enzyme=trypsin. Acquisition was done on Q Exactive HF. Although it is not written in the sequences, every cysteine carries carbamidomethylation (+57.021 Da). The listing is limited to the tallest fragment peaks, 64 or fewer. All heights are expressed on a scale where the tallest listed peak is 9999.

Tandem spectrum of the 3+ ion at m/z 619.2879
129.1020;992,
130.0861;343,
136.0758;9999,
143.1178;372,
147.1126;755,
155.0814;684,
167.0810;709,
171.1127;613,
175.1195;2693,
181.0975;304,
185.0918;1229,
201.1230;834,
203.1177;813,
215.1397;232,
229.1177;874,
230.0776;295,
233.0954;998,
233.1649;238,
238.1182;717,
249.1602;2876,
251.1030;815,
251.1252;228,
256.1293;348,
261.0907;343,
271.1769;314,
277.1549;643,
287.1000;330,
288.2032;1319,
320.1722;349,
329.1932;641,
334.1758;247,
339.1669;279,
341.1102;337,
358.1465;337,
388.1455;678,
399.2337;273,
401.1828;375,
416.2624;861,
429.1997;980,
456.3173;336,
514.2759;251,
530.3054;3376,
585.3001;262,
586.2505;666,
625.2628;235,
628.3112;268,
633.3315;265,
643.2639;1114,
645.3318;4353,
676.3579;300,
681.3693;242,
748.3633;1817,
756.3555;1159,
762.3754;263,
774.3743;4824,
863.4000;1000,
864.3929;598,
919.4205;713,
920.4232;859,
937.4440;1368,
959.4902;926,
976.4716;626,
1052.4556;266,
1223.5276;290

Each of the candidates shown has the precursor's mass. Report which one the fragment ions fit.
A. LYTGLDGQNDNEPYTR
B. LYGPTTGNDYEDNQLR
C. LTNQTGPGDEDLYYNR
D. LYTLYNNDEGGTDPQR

Answer: B

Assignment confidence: secure, 99%
Ion assignments: 136.0758 = Y immonium, 155.0814 = int(GP), 175.1195 = y1, 230.0776 = int(ND), 238.1182 = int(GPT-H2O), 249.1602 = a2, 256.1293 = int(GPT), 271.1769 = y2-NH3, 277.1549 = b2, 287.1000 = int(GND), 288.2032 = y2, 334.1758 = b3, 388.1455 = int(TGND), 399.2337 = y3-NH3, 416.2624 = y3, 530.3054 = y4, 586.2505 = int(PTTGND), 628.3112 = y5-NH3, 633.3315 = b6, 645.3318 = y5, 756.3555 = y6-H2O, 774.3743 = y6, 919.4205 = b9, 937.4440 = y7, 1052.4556 = y8, 1223.5276 = y10